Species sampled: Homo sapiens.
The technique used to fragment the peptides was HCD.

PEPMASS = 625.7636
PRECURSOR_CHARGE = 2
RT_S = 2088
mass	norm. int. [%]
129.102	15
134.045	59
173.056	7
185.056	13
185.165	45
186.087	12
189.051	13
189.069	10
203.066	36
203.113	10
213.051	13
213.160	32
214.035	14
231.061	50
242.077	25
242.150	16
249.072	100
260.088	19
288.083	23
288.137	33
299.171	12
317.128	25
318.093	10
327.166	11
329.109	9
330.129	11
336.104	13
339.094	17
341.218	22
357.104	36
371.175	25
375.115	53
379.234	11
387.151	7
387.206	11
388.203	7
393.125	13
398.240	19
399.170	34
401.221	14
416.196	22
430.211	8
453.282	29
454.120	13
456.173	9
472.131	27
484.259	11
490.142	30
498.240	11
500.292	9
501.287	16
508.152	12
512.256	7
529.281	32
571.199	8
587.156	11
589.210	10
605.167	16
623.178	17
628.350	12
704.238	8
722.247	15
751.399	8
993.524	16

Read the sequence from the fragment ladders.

The precursor is at m/z 625.7636, its charge is 2+, and its neutral mass is 1249.513 Da.

y fragments, read from the C-terminus, starting with one water and one proton (19.018):
y1 134.045: +115.027 = D
y2 249.072: +115.027 = D
y3 336.104: +87.032 = S
y4 393.125: +57.021 = G
y5 508.152: +115.027 = D
y6 623.178: +115.026 = D
y7 722.247: +99.069 = V
The last y ion falls 528.27 short of MH+, which corresponds to an open gap

b series read N-terminus first; origin at a proton (1.007):
b2 213.160: +212.153 = maybe L/I + V; order not shown
b3 341.218: +128.058 = Q
b4 398.240: +57.022 = G
b5 529.281: +131.041 = M
b6 628.350: +99.069 = V

What the steps support is (212.153 Da)QGMVDDGSDD; they leave the rest open.

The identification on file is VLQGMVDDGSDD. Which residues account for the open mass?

Gap 212.153 -> VL (212.152)
Whole peptide: calculated 1249.513 Da, measured 1249.513.

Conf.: firm, 99%
Peaks accounted for:
- 249.072: y2
- 134.045: y1
- 375.115: y4-H2O
- 231.061: y2-H2O
- 185.165: a2
- 203.066: internal SD
- 288.137: internal GMV
- 213.160: b2
- 529.281: b5
- 490.142: y5-H2O
- 317.128: internal QGM
- 242.077: internal DGS-H2O
- 288.083: internal DDG
- 341.218: b3
- 416.196: internal QGMV
- 398.240: b4
- 260.088: internal DGS
- 623.178: y6
- 605.167: y6-H2O
- 242.150: internal LQ
- 501.287: a5
- 722.247: y7
- 185.056: internal SD-H2O
- 336.104: y3
- 393.125: y4
- 508.152: y5
- 299.171: internal LQG
- 628.350: b6
- 186.087: internal QG
- 330.129: internal VDD
- 189.069: internal GM
- 318.093: y3-H2O
- 704.238: y7-H2O
- 430.211: internal LQGM
- 173.056: internal DG
- 512.256: b5-NH3
- 387.151: internal VDDG